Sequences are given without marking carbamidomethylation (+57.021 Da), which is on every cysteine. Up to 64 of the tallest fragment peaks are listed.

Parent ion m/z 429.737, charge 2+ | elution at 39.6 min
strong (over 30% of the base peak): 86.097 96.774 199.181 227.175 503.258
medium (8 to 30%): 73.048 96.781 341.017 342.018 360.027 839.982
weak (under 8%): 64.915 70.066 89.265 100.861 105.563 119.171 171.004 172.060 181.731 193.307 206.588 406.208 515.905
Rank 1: LIEPSSGR - 0.90
Elemental formula: C36H63N11O13
Calculated mass: 857.4607 Da
Explained intensity: 63%
Bond coverage: 3 of 7
Protein match: Glycine betaine/carnitine/choline transport ATP-binding protein OpuCA (opuCA, O34992)
Organism: Bacillus subtilis
Precursor neutral mass: 857.459 Da
Order not fixed by the main ion series: S5-R8
Fragment ions:
mz,ion
86.097,imm. L/I
199.181,a2
227.175,b2
503.258,y5
406.208,y4
70.066,imm. P

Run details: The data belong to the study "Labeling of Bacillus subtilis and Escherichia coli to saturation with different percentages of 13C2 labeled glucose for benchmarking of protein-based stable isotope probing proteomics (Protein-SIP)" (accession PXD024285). Species listed for the study: Escherichia coli and Bacillus subtilis subsp. subtilis 6051-HGW. The sample: strain: ATCC 6051; material: cells; medium: Bacillus minimal medium with glucose; treatment: glucose-2-13C labeling; dose: 0% 13C2 glucose (natural abundance). The protein sample was treated with trypsin for digestion. Run on Q Exactive Plus, fragmented with HCD.